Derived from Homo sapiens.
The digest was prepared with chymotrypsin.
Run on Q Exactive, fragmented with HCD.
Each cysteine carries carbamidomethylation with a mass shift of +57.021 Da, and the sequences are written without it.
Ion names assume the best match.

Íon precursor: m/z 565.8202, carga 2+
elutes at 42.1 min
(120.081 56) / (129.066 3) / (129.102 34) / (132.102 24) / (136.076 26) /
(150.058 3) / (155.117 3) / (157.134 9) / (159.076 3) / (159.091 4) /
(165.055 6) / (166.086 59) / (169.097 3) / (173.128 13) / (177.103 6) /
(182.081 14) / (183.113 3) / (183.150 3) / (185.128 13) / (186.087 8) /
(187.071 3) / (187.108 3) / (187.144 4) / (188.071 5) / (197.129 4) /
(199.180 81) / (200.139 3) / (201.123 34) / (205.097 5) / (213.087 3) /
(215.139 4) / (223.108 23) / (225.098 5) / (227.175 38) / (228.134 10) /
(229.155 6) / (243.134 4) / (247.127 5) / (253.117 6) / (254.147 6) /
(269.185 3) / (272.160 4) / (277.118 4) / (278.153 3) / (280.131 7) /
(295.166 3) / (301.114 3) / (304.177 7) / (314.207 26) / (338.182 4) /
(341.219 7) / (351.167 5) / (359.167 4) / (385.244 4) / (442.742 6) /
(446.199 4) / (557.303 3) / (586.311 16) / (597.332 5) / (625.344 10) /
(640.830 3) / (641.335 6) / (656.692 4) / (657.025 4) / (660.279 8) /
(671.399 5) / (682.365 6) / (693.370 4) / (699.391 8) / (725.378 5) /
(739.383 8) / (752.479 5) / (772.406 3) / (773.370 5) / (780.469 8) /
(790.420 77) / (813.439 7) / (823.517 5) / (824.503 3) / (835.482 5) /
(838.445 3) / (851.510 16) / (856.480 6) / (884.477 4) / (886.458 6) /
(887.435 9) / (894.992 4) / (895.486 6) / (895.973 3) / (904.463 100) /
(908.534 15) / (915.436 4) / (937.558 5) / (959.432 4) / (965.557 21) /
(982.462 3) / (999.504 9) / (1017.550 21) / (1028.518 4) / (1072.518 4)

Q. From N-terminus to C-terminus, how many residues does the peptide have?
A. It has 11 residues.

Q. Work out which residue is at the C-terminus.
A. F (phenylalanine).

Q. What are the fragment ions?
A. 120.081 (Imm-F); 129.066 (int(AG)); 166.086 (y1); 169.097 (int(SV-H2O)); 186.087 (int(AGG)); 187.108 (int(SV)); 199.180 (a2); 200.139 (int(LN-CO)); 205.097 (y2-H2O); 223.108 (y2); 227.175 (b2); 228.134 (int(LN)); 280.131 (y3); 338.182 (y7-H2O(2+)); 341.219 (b3); 351.167 (y4); 557.303 (precursor-NH3(2+)); 693.370 (y7); 752.479 (a7); 772.406 (y8-H2O); 780.469 (b7); 790.420 (y8); 823.517 (a8); 851.510 (b8); 886.458 (y9-H2O); 887.435 (y9-NH3); 904.463 (y9); 908.534 (b9); 937.558 (a10); 965.557 (b10); 1017.550 (y10)

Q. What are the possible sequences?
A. ILNPRSVAGGF
Confidence in the match: 0.99

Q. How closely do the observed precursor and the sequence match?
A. The error is +1.3 ppm, given a calculated m/z of 565.8195.